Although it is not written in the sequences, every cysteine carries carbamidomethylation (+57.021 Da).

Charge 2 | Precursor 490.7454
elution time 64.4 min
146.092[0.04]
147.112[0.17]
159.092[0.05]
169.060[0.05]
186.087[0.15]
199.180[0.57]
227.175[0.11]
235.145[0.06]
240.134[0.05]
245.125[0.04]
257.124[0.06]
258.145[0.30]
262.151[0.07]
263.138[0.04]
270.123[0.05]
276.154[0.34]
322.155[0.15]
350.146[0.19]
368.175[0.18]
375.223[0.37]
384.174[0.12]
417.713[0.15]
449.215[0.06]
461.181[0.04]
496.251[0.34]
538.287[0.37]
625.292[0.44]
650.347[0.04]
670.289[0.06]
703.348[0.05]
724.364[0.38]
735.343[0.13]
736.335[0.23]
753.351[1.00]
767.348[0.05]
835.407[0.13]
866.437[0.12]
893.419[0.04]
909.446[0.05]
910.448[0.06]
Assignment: AGQWYVEK (99%)
Mods: none; Chemical formula: C46H65N11O13; Calculated monoisotopic mass: 979.4763 Da; Mass error: -0.1 ppm; Explained intensity: 33%; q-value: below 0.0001; From protein: Adventurous gliding motility protein U (B9G79_14345, A0A1Z3NB59); Observed mass: 979.476 Da
Explained peaks: y1 147.112; y2 276.154; y3 375.223; y4 538.287; y5 724.364; y7 909.446; b3 257.124; y2-H2O 258.145; y6-H2O 2+ 417.713; WYV internal 449.215; imm. W 159.092
Probable co-eluting peptide: LLQESFSR (2+), giving b2 227.175; y2 262.151; y4 496.251; y5 625.292; y6 753.351; y7 866.437

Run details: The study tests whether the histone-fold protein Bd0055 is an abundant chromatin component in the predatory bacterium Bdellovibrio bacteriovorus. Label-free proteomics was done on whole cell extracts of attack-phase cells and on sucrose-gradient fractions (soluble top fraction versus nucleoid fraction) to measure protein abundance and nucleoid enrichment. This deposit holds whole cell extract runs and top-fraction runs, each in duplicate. Experimental condition: organism: Bdellovibrio bacteriovorus; material: cells; extract: whole cell extract; method: Q Exactive, HCD, 120 min gradient. The digesting enzyme was trypsin. The method of fragmentation was HCD.